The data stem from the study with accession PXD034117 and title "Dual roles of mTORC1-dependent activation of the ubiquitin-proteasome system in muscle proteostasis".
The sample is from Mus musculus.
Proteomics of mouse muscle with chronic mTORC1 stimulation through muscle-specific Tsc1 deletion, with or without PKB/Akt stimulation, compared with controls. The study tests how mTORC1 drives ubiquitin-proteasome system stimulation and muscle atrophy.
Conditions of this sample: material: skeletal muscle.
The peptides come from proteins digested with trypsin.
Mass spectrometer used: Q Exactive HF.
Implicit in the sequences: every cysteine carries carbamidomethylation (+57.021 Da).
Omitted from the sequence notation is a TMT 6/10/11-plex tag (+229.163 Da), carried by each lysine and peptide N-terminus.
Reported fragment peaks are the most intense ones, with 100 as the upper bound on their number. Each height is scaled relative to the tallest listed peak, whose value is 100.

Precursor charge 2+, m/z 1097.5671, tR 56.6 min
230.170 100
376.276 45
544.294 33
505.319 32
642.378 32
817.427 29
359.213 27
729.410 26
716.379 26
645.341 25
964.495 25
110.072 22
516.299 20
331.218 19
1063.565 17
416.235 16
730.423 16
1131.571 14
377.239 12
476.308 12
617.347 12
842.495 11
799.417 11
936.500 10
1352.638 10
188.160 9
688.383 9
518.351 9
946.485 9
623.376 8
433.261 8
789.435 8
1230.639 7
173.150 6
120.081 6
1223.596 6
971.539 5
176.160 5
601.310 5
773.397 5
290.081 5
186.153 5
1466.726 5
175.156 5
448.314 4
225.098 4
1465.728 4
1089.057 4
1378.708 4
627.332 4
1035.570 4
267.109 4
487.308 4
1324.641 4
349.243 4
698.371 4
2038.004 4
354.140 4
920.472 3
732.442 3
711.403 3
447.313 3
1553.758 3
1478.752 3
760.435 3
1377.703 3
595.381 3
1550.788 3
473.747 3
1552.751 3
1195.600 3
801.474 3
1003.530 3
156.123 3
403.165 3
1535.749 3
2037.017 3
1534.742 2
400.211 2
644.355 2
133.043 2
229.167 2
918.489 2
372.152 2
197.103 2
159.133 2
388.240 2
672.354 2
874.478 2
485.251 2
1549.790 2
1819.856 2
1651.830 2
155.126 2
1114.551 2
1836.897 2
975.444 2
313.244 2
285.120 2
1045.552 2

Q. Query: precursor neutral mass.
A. 2193.120 Da, found by subtracting 1.00728 from the m/z and multiplying the difference by 2.

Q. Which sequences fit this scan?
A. EGQTATFVCELSHEK
Estimated confidence: 0.99

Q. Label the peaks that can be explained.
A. 110.072 H immonium | 120.081 F immonium | 133.043 C(cam) immonium | 197.103 int. SH-CO | 225.098 int. SH | 230.170 whole tag | 267.109 int. HE | 290.081 int. CE | 331.218 a1 | 354.140 int. SHE | 359.213 b1 | 376.276 y1 | 388.240 a2 | 403.165 int. CEL | 416.235 b2 | 487.308 y2-H2O | 505.319 y2 | 516.299 a3 | 544.294 b3 | 617.347 a4 | 627.332 b4-H2O | 642.378 y3 | 645.341 b4 | 688.383 a5 | 698.371 b5-H2O | 711.403 y4-H2O | 716.379 b5 | 729.410 y4 | 789.435 a6 | 799.417 b6-H2O | 817.427 b6 | 842.495 y5 | 936.500 a7 | 946.485 b7-H2O | 964.495 b7 | 971.539 y6 | 1035.570 a8 | 1045.552 b8-H2O | 1063.565 b8 | 1089.057 precursor-NH3^2 | 1114.551 y7-NH3 | 1131.571 y7 | 1195.600 a9 | 1223.596 b9 | 1230.639 y8 | 1324.641 a10 | 1352.638 b10 | 1377.703 y9 | 1378.708 y9+i | 1465.728 b11 | 1466.726 b11+i | 1478.752 y10 | 1534.742 b12-H2O | 1535.749 b12-H2O+i | 1549.790 y11 | 1550.788 y11+i | 1552.751 b12 | 1553.758 b12+i